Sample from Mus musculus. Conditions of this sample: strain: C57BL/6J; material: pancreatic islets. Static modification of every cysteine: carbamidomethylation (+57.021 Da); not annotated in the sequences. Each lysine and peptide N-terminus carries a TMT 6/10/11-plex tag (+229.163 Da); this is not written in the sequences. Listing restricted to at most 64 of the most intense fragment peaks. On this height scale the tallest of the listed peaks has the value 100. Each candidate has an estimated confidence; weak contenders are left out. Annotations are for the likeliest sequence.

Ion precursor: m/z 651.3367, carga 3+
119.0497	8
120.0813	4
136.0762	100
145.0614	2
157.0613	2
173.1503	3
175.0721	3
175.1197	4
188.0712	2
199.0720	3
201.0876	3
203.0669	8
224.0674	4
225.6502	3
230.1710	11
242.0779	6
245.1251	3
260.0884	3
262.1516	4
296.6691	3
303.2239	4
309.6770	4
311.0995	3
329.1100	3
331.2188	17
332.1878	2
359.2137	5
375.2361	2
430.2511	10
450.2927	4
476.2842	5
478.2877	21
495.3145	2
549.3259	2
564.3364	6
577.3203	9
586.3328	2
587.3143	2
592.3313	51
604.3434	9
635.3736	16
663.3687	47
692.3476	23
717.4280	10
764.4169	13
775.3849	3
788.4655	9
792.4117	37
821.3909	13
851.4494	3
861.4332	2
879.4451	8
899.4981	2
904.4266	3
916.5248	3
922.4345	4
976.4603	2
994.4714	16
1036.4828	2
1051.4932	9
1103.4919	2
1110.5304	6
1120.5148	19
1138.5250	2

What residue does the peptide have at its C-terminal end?
Arginine [R].

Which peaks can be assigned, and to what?
175.12 → y1 +R
262.15 → y2 +S
375.24 → y3 +I
476.28 → y4 +T
604.34 → y5 +Q
717.43 → y6 +I
788.47 → y7 +A
916.52 → y8 +Q
359.21 → b1 +E
430.25 → b2 +A
577.32 → b3 +F
692.35 → b4 +N[+0.9840]
821.39 → b5 +E
922.43 → b6 +T
1036.48 → b7 +N
245.13 → y2-NH3
586.33 → y5-H2O
587.31 → y5-NH3
899.50 → y8-NH3
904.43 → b6-H2O
331.22 → a1
549.33 → a3
120.08 → Imm-F
230.17 → whole tag

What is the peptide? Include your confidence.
{"EAFN[+0.9840]ETNQAIQTISR": "near certain"}